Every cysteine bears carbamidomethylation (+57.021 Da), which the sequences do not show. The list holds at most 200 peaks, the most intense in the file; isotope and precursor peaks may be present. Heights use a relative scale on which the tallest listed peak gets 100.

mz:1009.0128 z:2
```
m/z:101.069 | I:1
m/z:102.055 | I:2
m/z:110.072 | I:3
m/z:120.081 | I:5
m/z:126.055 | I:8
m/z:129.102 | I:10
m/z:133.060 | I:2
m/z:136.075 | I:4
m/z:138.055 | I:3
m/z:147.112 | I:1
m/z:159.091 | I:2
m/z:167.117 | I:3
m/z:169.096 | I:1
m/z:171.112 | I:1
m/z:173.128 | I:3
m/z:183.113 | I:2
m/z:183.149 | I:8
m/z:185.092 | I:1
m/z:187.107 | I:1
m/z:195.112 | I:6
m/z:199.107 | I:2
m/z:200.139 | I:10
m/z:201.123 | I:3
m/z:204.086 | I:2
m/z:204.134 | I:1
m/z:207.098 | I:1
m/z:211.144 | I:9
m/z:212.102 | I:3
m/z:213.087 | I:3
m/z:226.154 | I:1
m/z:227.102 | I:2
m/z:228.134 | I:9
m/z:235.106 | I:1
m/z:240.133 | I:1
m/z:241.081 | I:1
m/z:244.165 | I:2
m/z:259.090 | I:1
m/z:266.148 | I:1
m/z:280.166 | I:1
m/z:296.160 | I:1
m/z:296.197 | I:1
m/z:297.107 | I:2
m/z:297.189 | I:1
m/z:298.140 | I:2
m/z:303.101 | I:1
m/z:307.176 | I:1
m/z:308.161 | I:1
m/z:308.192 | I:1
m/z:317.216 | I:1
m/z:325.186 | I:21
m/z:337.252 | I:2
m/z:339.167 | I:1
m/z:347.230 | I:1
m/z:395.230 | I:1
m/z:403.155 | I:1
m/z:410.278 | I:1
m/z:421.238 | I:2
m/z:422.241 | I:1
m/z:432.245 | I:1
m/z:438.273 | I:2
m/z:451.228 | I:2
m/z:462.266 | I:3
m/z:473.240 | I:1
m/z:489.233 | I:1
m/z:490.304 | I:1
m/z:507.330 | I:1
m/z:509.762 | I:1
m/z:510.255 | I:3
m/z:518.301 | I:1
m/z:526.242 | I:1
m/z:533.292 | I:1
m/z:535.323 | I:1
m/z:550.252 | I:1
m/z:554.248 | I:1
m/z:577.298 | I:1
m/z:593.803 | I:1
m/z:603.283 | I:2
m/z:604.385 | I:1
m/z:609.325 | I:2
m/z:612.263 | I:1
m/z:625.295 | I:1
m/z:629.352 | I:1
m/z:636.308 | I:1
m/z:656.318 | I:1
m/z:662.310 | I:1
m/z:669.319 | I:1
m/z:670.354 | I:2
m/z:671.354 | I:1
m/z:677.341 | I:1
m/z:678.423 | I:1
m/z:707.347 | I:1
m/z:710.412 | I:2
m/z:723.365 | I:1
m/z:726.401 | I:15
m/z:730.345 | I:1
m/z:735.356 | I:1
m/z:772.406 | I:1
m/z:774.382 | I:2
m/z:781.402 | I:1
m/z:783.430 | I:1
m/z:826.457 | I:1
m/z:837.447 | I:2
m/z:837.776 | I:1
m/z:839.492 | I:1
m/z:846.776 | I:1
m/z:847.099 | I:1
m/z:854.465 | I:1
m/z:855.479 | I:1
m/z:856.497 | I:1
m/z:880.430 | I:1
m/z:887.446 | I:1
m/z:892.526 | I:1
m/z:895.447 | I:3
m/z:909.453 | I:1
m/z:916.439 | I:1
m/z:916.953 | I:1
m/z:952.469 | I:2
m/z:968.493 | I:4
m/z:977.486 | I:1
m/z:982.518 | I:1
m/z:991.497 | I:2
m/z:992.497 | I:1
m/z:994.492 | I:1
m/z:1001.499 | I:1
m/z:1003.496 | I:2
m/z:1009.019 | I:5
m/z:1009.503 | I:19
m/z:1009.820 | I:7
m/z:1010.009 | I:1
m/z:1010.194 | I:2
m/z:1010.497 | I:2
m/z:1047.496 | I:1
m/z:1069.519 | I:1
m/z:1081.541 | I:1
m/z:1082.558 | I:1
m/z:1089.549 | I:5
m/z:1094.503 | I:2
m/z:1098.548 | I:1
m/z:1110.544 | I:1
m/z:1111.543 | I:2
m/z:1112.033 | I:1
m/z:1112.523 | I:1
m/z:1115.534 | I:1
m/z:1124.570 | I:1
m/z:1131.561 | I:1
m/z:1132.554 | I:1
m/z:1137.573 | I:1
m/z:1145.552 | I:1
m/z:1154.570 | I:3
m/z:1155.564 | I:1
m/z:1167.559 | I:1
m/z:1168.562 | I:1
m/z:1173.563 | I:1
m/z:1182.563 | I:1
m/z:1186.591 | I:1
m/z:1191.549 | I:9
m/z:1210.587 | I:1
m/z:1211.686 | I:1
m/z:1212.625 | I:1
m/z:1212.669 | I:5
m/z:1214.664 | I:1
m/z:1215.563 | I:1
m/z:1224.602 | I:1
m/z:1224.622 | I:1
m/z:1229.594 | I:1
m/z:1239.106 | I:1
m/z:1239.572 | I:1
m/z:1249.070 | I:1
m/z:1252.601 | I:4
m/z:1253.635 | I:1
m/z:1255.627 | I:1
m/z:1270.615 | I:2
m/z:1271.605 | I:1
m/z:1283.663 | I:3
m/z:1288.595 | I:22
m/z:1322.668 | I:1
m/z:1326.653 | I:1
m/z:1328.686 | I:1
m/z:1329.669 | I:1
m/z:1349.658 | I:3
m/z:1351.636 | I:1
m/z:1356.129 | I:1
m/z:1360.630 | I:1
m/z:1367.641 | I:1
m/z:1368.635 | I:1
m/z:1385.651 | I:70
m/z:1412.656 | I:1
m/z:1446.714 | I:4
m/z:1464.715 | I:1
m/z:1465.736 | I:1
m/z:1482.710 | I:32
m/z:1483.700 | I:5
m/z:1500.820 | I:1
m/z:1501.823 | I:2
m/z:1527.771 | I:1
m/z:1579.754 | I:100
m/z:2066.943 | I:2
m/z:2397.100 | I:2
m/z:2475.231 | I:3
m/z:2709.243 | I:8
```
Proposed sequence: NLPLPPPPPPRGGDLMAYD [confident, 99%]
Elemental formula: C92H141N23O26S | Error: -1.4 ppm | Intensity explained: 53% | Species: Mus musculus | Residues whose order the peaks leave open: N1-L2, P9-D14, L15-A17, Y18-D19
Ions assigned:
ion	m/z
imm. Y	136.075
int PP-CO	167.117
int LP-CO	183.149
int PP	195.112
a2	200.139
int LP	211.144
b2	228.134
int AY	235.106
y2	297.107
a3	297.189
b3-H2O	307.176
b3-NH3	308.161
b3	325.186
a4	410.278
b4	438.273
a5	507.330
b5-NH3	518.301
b5	535.323
y5	612.263
y17^2+	895.447
precursor^2+	1009.019
y11	1191.549
y12	1288.595
y13-H2O	1367.641
y13-NH3	1368.635
y13	1385.651
y14	1482.710
b15-H2O	1500.820
b15-NH3	1501.823
y15	1579.754

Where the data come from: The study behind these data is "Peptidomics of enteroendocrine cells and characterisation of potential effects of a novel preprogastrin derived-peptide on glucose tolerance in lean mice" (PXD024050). The sample was taken from Mus musculus. Digestion: none; peptides measured without protease treatment. The data come from Q Exactive.